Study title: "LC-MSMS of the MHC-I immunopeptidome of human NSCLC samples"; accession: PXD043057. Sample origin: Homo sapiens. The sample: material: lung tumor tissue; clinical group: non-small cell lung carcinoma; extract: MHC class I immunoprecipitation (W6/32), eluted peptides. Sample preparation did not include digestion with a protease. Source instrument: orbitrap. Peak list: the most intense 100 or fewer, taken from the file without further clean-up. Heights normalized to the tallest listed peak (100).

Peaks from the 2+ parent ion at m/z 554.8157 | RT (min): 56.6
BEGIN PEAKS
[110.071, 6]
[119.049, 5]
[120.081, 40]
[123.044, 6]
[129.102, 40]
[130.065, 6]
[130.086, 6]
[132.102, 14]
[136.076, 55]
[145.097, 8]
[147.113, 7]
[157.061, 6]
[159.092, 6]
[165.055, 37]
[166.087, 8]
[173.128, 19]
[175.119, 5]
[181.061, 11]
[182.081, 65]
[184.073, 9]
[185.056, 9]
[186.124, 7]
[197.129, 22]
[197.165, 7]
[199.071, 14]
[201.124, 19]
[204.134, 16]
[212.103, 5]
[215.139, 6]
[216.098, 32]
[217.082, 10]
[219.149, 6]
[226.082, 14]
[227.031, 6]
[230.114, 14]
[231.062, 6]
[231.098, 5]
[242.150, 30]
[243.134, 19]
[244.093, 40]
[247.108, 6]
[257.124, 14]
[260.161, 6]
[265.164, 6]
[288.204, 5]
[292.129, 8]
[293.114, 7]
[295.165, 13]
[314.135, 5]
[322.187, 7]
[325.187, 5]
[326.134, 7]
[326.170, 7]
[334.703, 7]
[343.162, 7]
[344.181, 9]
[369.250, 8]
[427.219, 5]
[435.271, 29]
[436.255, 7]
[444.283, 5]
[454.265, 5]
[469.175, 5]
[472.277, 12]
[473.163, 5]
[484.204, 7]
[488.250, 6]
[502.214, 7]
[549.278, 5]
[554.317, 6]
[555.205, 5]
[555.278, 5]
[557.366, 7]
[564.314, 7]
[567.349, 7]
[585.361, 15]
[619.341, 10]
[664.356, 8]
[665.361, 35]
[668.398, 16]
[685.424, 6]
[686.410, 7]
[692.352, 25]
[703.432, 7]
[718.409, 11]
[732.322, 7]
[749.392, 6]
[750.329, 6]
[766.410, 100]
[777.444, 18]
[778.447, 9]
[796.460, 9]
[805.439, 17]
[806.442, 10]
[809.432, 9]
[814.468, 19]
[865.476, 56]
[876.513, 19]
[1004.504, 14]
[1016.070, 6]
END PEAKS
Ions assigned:
- Y immonium, 136.076
- y1, 182.081
- y2, 295.165
- int. LTE-H2O, 326.170
- b6-H2O 2+, 334.703
- int. LTE, 344.181
- a4, 444.283
- b4-H2O, 454.265
- b4, 472.277
- a5, 557.366
- b5-H2O, 567.349
- b5, 585.361
- y5-H2O, 619.341
- b6-H2O, 668.398
- b6, 686.410
- b7-H2O, 796.460
- b7, 814.468
Proposed peptide: KLTELTQLY (very high)
Modified residues: none
Formula: C51H85N11O16
Calculated mass: 1107.6176 Da
Mass error: -0.7 ppm
Protein match: Apolipoprotein L6 (APOL6, Q9BWW8)
Residues: 281-289
Organism: Homo sapiens
Precursor neutral mass: 1107.617 Da
Apparently also in the isolation window: NEVTTEIRF (2+, m/z 554.79): y1 166.087, b2 244.093, y2 322.187, b3 343.162, y3 435.271, y4 564.314, y5 665.361, y6 766.410, y7 865.476